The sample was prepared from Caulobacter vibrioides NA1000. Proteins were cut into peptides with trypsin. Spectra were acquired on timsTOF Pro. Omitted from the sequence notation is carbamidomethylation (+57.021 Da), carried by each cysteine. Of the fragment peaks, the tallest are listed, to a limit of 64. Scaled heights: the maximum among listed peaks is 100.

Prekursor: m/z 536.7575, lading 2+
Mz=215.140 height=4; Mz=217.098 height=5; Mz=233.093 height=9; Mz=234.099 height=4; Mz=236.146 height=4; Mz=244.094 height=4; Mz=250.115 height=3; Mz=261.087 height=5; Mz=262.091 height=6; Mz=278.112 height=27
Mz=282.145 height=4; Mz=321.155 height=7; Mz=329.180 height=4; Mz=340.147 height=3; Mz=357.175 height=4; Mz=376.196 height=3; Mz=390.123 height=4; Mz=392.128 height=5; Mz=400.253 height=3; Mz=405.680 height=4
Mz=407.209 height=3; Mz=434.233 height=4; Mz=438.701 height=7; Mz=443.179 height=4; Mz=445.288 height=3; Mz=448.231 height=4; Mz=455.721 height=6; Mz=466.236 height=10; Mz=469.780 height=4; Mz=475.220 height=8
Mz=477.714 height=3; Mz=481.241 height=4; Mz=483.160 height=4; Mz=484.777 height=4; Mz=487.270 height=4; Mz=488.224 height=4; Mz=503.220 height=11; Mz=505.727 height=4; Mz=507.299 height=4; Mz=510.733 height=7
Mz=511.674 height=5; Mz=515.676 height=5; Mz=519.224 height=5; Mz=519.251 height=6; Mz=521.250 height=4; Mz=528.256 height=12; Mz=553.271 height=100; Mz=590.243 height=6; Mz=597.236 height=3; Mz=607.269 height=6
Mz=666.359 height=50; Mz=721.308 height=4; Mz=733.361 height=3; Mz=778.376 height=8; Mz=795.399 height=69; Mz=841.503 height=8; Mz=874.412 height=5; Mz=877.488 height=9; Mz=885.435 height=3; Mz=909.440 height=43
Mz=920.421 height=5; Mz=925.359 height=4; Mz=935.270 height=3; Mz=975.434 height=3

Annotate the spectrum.
553.271 -> y4, 795.399 -> y6, 666.359 -> y5, 909.440 -> y7, 278.112 -> b2, 503.220 -> b4-17, 466.236 -> y3, 778.376 -> y6-17, 321.155 -> y2-17, 590.243 -> b5-17, 607.269 -> b5, 261.087 -> b2-17, 390.123 -> b3-17, 448.231 -> y3-18, 329.180 -> LSQ internal, 244.094 -> NE internal, 357.175 -> NEL internal, 250.115 -> a2

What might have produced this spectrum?
1) YNELSQYR | very high, 99%

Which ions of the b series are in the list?
b2 and b5.

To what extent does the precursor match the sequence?
Referenced to the computed m/z of 536.7565, the error is +1.8 ppm.

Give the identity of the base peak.
The peak at m/z 553.271 belongs to y4, i.e. the last 4 residues (SQYR), charge 1+.

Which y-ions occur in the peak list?
y3, y4, y5, y6 and y7.